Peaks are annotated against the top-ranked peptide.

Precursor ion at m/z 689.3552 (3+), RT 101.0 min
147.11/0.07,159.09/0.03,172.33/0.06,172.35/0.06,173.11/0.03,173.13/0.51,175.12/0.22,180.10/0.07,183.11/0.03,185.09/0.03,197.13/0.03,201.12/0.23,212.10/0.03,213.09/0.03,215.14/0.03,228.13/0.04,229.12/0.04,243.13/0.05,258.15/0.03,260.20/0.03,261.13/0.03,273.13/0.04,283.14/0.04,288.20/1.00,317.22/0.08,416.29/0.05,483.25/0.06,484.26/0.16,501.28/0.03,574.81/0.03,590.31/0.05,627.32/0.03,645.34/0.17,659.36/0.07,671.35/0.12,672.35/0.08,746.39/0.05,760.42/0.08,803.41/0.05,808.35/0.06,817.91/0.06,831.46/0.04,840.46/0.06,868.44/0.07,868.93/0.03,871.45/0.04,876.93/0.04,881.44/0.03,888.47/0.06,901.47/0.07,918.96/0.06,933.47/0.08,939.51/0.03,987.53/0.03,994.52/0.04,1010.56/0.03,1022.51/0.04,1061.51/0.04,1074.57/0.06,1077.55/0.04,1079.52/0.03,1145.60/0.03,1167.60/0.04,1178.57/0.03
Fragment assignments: none made
Call: unassigned

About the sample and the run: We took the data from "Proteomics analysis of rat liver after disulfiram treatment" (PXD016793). The biological source of the sample is Rattus norvegicus. Conditions of this sample: strain: Sprague-Dawley; material: liver; treatment: none (standard diet alone); dose: 0 mg/kg body weight; medium: standard diet; time: 12 weeks. Proteins were subjected to digestion with trypsin. Recorded with HCD fragmentation (instrument: Q Exactive).